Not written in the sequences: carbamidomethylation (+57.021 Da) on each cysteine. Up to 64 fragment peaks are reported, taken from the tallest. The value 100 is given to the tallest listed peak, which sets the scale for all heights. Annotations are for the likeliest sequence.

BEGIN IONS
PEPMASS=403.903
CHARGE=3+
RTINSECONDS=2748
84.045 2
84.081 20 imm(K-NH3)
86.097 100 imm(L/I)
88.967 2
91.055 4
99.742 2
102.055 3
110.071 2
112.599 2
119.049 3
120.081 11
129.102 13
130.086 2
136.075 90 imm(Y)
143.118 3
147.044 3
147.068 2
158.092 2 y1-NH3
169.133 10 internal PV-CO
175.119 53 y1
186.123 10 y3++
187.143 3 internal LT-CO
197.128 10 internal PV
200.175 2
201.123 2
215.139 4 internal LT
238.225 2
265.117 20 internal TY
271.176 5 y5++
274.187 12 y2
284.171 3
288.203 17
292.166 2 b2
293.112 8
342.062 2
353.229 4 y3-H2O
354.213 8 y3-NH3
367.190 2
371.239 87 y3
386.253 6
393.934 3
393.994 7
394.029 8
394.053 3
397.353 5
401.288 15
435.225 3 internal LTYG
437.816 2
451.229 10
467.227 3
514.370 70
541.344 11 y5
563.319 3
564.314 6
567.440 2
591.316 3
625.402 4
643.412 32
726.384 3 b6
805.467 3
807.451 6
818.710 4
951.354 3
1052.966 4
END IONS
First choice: YKLTYGLPVR
Confidence: firm
Close rivals: n/a
Modifications: none | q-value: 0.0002 | Order not shown by the fragments: Y1-K2, L3-Y5

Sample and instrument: Organism(s): Schistosoma mansoni. Experimental condition: material: esophageal fragment of adult worm; time: adult, 45 days after mouse infection. Protease used: trypsin. Source instrument: Q Exactive HF.